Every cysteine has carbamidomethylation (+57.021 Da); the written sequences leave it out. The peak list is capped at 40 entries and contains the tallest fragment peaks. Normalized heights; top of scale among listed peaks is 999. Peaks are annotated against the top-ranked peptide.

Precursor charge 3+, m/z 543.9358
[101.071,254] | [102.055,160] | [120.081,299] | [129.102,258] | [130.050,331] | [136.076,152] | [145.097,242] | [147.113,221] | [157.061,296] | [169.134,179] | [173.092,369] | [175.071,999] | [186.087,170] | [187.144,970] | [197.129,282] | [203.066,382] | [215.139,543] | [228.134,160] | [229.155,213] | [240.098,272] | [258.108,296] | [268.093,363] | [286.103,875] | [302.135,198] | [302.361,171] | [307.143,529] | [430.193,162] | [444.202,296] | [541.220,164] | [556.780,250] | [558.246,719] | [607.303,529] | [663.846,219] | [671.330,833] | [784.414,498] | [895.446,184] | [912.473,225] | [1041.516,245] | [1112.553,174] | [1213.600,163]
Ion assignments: 101.071 is immonium Q, 102.055 is immonium E, 129.102 is y1-H2O, 145.097 is internal TA-CO, 147.113 is y1, 173.092 is internal TA, 175.071 is a2, 187.144 is internal TL-CO, 197.129 is internal TL-H2O, 203.066 is b2, 215.139 is internal TL, 228.134 is internal IN, 240.098 is internal EQ-H2O, 258.108 is internal EQ, 286.103 is b3-H2O, 302.135 is internal TAE, 307.143 is y2, 430.193 is internal TAEQ, 444.202 is y3, 541.220 is y4-NH3, 556.780 is y9(2+), 558.246 is y4, 607.303 is y10(2+), 663.846 is y11(2+), 671.330 is y5, 784.414 is y6, 895.446 is y7-NH3, 912.473 is y7, 1041.516 is y8, 1112.553 is y9, 1213.600 is y10
Putative IDs: {"DSTLTAEQIINHCK": 0.99}
Elemental formula: C67H112N20O25S | Theoretical neutral mass: 1628.7828 Da | Matched intensity: 84% | Bonds covered: 12 of 13 | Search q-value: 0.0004 | Precursor neutral mass: 1628.786 Da | Order not shown by the fragments: D1-S2

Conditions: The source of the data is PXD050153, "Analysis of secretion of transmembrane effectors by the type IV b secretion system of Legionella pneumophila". The specimen is from Legionella pneumophila. Peptides were generated by digestion with trypsin. Instrument: Q Exactive; fragmentation: HCD.